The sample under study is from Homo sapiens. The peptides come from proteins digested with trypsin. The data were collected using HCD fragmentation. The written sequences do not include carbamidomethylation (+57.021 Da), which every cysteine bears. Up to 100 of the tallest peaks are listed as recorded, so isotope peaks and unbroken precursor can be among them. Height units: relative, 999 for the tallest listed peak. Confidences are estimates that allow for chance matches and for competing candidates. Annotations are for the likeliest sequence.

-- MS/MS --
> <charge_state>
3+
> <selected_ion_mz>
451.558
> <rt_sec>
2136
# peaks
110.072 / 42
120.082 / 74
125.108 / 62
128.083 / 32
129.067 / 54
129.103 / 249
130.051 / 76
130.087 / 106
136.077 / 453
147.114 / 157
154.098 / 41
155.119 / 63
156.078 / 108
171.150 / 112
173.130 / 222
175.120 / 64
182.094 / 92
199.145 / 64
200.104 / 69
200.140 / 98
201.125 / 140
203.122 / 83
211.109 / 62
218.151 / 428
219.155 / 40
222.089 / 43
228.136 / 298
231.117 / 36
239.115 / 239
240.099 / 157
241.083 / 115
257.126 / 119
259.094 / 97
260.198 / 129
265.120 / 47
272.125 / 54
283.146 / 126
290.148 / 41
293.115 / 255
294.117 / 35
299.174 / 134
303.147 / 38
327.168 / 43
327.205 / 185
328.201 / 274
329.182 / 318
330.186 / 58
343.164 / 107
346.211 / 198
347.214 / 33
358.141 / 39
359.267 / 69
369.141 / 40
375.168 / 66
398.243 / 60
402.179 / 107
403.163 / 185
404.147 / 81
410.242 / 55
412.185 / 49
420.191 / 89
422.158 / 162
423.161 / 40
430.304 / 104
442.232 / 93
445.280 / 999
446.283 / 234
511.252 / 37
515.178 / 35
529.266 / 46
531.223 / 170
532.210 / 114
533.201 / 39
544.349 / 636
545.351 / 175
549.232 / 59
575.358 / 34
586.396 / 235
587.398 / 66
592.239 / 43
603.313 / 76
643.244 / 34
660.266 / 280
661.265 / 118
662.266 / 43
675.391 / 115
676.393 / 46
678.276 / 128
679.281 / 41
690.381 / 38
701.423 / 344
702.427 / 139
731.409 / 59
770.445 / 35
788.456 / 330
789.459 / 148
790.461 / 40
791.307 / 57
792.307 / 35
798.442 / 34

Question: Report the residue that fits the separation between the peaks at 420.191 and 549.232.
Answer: Between the peaks lies a gap of 129.041, matching glutamate (E), for which the residue mass is 129.043.

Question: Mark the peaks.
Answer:
y(1)-H2O	129.103
y(1)-NH3	130.087
Imm-Y	136.077
y(1)	147.114
internal VV-CO	171.150
internal VV	199.145
internal QA	200.104
y(2)-H2O	200.140
y(2)-NH3	201.125
internal MV-CO	203.122
y(2)	218.151
y(2) iso1	219.155
internal VQ	228.136
internal MV	231.117
b(2)-H2O	239.115
b(2)-NH3	240.099
internal EE-H2O	241.083
b(2)	257.126
internal EE	259.094
internal YE-CO	265.120
internal YE	293.115
internal YE iso1	294.117
internal VQA	299.174
internal VVQ	327.205
y(3)-H2O	328.201
y(3)-NH3	329.182
internal MVV	330.186
y(3)	346.211
y(3) iso1	347.214
internal VVQA	398.243
b(3)-H2O	402.179
b(3)-NH3	403.163
internal YEE-H2O	404.147
b(3)	420.191
internal YEE	422.158
internal YEE iso1	423.161
y(4)	445.280
y(4) iso1	446.283
b(4)-H2O	531.223
b(4)-NH3	532.210
y(5)	544.349
y(5) iso1	545.351
b(4)	549.232
b(5)-H2O	660.266
b(5)-H2O iso1	661.265
b(5)-H2O iso2	662.266
y(6)	675.391
y(6) iso1	676.393
b(5)	678.276
b(5) iso1	679.281
b(6)-H2O	791.307
b(6)-H2O iso1	792.307

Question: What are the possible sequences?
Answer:
  QQYEEMVVQAK (confident)

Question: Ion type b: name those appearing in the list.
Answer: b2, b3, b4 and b5.

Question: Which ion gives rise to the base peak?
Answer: The annotation at m/z 445.280 is y(4), which stands for the last 4 residues (VQAK), charge 1+.